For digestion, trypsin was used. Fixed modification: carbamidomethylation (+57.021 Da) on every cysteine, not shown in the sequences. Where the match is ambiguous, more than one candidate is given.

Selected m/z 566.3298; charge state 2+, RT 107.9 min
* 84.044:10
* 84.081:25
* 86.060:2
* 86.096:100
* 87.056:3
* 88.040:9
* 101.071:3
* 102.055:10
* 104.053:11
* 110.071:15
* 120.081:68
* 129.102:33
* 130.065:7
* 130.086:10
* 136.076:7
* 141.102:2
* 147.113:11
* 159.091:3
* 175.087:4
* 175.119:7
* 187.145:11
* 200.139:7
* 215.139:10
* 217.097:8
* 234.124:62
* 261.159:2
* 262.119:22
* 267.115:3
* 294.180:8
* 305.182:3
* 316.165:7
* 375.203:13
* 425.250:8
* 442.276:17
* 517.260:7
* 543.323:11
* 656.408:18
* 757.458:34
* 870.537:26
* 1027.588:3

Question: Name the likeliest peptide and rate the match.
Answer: NFLTLTPGIR
P(correct): 0.99

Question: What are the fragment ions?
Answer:
Imm-L/I: 86.096
a1: 87.056
Imm-F: 120.081
y1: 175.119
internal LT-CO: 187.145
internal LT: 215.139
a2: 234.124
internal FL: 261.159
b2: 262.119
b3: 375.203
y4-NH3: 425.250
y4: 442.276
y5: 543.323
y6: 656.408
y7: 757.458
y8: 870.537

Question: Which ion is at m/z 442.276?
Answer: The ion y4 accounts for m/z 442.276: the last 4 residues (PGIR), charge 1+.

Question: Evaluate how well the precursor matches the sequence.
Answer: The error is +0.2 ppm relative to the theoretical m/z of 566.3297.

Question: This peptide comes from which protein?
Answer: Orotidine 5'-phosphate decarboxylase (DD751_00405, A0A496H8R1, Helicobacter pylori), residues 169 to 178; it is shared, with other genes numbering 1.

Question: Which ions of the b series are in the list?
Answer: b2 and b3.